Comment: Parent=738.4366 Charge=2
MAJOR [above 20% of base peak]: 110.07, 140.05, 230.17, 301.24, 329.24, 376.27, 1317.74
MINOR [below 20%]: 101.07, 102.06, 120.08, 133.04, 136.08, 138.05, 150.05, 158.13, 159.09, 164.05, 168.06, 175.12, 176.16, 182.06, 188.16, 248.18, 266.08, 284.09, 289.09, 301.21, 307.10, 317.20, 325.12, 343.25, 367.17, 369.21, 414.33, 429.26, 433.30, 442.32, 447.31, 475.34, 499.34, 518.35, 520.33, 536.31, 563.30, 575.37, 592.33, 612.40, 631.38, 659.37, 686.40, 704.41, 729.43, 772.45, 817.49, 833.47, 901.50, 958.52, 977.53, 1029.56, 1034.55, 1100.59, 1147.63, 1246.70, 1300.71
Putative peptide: (tmt)-VIGC(cam)LEGAAK(tmt)
Reliability: 99%
Modified residues: a TMT 6/10/11-plex tag on the N-terminus, carbamidomethylation on C4 and a TMT 6/10/11-plex tag on K10 | Formula: C59[13C]8H116N14[15N]2O18S | Mass error: +0.2 ppm | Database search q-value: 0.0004
Peak assignments: 102.06 [imm. E], 133.04 [imm. C(cam)], 230.17 [whole tag], 301.24 [a1], 329.24 [b1], 376.27 [y1], 414.33 [a2], 442.32 [b2], 447.31 [y2], 499.34 [b3], 518.35 [y3], 575.37 [y4], 631.38 [a4], 659.37 [b4], 686.40 [y5-H2O], 704.41 [y5], 729.43 [precursor-H2O(2+)], 772.45 [b5], 817.49 [y6], 901.50 [b6], 958.52 [b7], 977.53 [y7], 1029.56 [b8], 1034.55 [y8], 1100.59 [b9], 1147.63 [y9]

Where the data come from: The sample material stems from Nematostella vectensis. Sample conditions: material: decellularized mesoglea (extracellular matrix). Protein digestion was performed with trypsin. The mass spectrometer used for acquisition was Q Exactive.